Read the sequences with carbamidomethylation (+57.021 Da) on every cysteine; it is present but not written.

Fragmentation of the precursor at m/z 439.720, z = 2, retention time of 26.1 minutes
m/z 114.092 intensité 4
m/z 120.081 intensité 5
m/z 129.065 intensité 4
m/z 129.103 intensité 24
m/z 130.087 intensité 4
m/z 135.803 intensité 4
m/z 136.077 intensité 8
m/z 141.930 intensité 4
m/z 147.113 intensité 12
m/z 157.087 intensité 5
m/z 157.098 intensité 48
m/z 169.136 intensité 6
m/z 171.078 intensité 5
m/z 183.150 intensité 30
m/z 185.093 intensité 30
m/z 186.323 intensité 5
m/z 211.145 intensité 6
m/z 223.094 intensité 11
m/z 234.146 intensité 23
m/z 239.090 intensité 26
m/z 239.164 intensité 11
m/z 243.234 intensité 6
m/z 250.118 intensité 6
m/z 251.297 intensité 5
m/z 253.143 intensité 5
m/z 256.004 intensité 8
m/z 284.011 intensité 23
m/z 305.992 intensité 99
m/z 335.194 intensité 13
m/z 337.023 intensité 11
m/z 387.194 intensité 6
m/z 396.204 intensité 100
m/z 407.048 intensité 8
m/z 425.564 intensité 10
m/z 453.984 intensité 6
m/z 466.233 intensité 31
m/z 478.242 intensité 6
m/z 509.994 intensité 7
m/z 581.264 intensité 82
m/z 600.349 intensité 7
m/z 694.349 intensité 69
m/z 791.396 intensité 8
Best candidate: SPIDMTSK
Conf.: 99%
Other candidates: -
Mods: none
Formula: C36H63N9O14S
Matched intensity: 61%
Bond coverage: 7 of 7
Protein: Nuclear factor interleukin-3-regulated protein (NFIL3, Q16649)
Residues: 353-360
Order not shown by the fragments: none
Fragment ions:
m/z 114.092 intensité 4 "?"
m/z 120.081 intensité 5 "?"
m/z 129.065 intensité 4 "?"
m/z 129.103 intensité 24 "y1-H2O"
m/z 130.087 intensité 4 "y1-NH3"
m/z 135.803 intensité 4 "?"
m/z 136.077 intensité 8 "?"
m/z 141.930 intensité 4 "?"
m/z 147.113 intensité 12 "y1"
m/z 157.087 intensité 5 "?"
m/z 157.098 intensité 48 "a2"
m/z 169.136 intensité 6 "?"
m/z 171.078 intensité 5 "?"
m/z 183.150 intensité 30 "int PI-CO"
m/z 185.093 intensité 30 "b2"
m/z 186.323 intensité 5 "?"
m/z 211.145 intensité 6 "int PI"
m/z 223.094 intensité 11 "?"
m/z 234.146 intensité 23 "y2"
m/z 239.090 intensité 26 "?"
m/z 239.164 intensité 11 "?"
m/z 243.234 intensité 6 "?"
m/z 250.118 intensité 6 "?"
m/z 251.297 intensité 5 "?"
m/z 253.143 intensité 5 "?"
m/z 256.004 intensité 8 "?"
m/z 284.011 intensité 23 "?"
m/z 305.992 intensité 99 "?"
m/z 335.194 intensité 13 "y3"
m/z 337.023 intensité 11 "?"
m/z 387.194 intensité 6 "y7-H2O++"
m/z 396.204 intensité 100 "y7++"
m/z 407.048 intensité 8 "?"
m/z 425.564 intensité 10 "?"
m/z 453.984 intensité 6 "?"
m/z 466.233 intensité 31 "y4"
m/z 478.242 intensité 6 "?"
m/z 509.994 intensité 7 "?"
m/z 581.264 intensité 82 "y5"
m/z 600.349 intensité 7 "?"
m/z 694.349 intensité 69 "y6"
m/z 791.396 intensité 8 "y7"

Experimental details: Sample from Homo sapiens. The method of fragmentation was HCD.